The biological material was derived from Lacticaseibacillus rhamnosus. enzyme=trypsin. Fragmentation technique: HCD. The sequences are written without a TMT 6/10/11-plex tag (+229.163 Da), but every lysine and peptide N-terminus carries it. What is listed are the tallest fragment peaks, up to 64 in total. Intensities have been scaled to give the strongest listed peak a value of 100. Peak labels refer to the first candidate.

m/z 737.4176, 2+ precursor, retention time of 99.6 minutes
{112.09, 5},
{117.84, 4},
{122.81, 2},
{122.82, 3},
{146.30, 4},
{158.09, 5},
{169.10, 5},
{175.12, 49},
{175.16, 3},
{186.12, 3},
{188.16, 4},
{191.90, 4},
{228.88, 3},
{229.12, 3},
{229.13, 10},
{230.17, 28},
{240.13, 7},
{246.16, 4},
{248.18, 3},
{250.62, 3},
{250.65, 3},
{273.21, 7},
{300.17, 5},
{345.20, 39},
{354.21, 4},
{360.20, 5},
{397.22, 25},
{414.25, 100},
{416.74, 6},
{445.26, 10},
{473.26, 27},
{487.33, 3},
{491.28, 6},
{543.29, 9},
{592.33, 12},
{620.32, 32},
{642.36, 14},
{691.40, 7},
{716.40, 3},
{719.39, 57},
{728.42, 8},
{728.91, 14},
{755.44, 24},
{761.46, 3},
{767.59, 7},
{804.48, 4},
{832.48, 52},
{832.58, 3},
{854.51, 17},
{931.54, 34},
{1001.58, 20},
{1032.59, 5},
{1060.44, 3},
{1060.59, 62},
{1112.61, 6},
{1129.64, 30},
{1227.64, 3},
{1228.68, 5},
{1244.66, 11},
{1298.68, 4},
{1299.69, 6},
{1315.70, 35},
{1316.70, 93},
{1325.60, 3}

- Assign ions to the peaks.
  y4 at 414.25, b7 at 1060.59, b4 at 719.39, b5 at 832.48, y1 at 175.12, b1 at 345.20, b6 at 931.54, b3 at 620.32, y10 at 1129.64, tag ion at 230.17, b2 at 473.26, y4-NH3 at 397.22, y7 at 755.44, y9 at 1001.58, y8 at 854.51, y6 at 642.36, p-NH3²⁺ at 728.91, a3 at 592.33, a2 at 445.26, y2-NH3 at 229.13, y5 at 543.29, p-H2O²⁺ at 728.42, a4 at 691.40, internal PAA at 240.13, y10-NH3 at 1112.61, internal PA at 169.10, y3-NH3 at 300.17, R-NH3 immonium at 112.09, y1-NH3 at 158.09, b9 at 1228.68, a7 at 1032.59, y2 at 246.16, a5 at 804.48, internal VE at 229.12

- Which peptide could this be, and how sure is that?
  DQFVIVEPAAR
P(correct): 0.99
Runners-up: none in contention

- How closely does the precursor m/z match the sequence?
  Calc. m/z 737.4168, error +1.1 ppm.